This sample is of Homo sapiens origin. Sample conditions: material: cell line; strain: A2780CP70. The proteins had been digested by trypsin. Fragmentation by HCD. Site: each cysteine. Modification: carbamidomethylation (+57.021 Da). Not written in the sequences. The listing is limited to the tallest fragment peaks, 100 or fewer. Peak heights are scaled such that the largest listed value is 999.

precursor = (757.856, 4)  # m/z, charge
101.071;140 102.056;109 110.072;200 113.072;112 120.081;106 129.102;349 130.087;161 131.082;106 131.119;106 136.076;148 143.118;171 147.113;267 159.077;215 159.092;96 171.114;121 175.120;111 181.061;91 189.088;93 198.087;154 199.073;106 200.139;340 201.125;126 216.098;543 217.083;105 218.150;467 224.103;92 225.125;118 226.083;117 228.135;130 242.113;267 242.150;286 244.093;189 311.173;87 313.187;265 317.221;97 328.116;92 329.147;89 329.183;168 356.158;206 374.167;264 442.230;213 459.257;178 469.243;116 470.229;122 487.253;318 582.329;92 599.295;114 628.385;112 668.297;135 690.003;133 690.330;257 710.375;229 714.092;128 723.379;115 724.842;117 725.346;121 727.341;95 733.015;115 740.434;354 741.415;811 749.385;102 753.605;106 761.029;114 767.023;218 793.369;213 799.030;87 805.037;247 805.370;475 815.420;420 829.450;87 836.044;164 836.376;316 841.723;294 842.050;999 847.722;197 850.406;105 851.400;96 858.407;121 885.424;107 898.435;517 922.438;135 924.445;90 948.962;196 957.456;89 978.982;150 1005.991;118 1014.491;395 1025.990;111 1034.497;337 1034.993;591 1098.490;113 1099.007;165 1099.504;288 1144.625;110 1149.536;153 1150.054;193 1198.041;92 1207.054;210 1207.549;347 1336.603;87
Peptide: ASTNIQDTEGNTPLHLACDEERVEEAK picked at isotope +1
Chance of being right: 90%
Next best: nothing close
Modifications: only the fixed ones | Calculated monoisotopic mass: 3026.3887 Da | Bond coverage: 16 of 26 | From protein: 26S proteasome non-ATPase regulatory subunit 10 (PSMD10, O75832) | Residues: 163-189
Peaks accounted for:
101.071 Imm-Q
102.056 Imm-E
110.072 Imm-H
129.102 y1-H2O
130.087 y1-NH3
131.082 a2
147.113 y1
159.077 b2
200.139 y2-H2O
201.125 y2-NH3
218.150 y2
242.113 b3-H2O
329.183 y3-H2O
356.158 b4-H2O
374.167 b4
459.257 a5
469.243 b5-H2O
470.229 b5-NH3
487.253 b5
599.295 y15^3+
668.297 y11^2+
690.003 y18^3+
724.842 y12^2+
725.346 y12^2+ isotope
733.015 y19^3+
793.369 y13^2+
805.037 y21^3+
805.370 y21^3+ isotope
847.722 y22^3+
851.400 b23^3+
885.424 y23^3+
898.435 y15^2+
948.962 y16^2+
1005.991 y17^2+
1025.990 y18-NH3^2+
1034.497 y18^2+
1034.993 y18^2+ isotope
1099.007 y19^2+
1099.504 y19^2+ isotope
1149.536 y20^2+
1198.041 y21-H2O^2+
1207.054 y21^2+
1207.549 y21^2+ isotope